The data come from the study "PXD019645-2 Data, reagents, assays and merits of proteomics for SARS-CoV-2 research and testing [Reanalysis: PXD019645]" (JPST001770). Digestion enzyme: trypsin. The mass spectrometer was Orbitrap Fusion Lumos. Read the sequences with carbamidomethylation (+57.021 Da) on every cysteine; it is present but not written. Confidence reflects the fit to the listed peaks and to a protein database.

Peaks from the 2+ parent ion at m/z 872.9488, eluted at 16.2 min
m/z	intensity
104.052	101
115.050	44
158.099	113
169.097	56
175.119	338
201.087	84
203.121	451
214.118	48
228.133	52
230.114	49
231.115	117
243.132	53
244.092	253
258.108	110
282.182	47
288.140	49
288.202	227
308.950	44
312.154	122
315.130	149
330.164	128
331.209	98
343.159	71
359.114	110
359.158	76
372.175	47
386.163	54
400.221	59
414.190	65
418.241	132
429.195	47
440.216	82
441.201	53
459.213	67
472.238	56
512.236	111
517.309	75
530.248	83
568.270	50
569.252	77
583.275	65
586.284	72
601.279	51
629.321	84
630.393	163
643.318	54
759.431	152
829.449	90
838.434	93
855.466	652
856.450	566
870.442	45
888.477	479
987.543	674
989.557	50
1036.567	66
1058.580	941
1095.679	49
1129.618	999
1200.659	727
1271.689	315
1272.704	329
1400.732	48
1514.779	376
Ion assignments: 175.12 y1, 331.21 y3, 418.24 y4, 517.31 y5, 630.39 y6, 759.43 y7, 888.48 y8, 987.54 y9, 1058.58 y10, 1129.62 y11, 1200.66 y12, 1271.69 y13, 1400.73 y14, 1514.78 y16, 231.12 b2, 288.14 b3, 203.12 a2, 115.05 GG internal, 201.09 EA internal, 214.12 VGG internal, 243.13 EL internal, 244.09 GGE internal, 258.11 GEA internal, 315.13 GGEA internal, 343.16 VGGE internal, 372.18 EEL internal, 429.20 AVEE internal, 104.05 imm. M
Leading candidate: MVGGEAAAAVEELVSGVR (confidence 99%)
PTMs: none; Formula: C73H125N21O26S; Error: +0.3 ppm; Intensity explained: 64%; Bonds covered: 15 of 17; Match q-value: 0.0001; Neutral mass: 1743.883 Da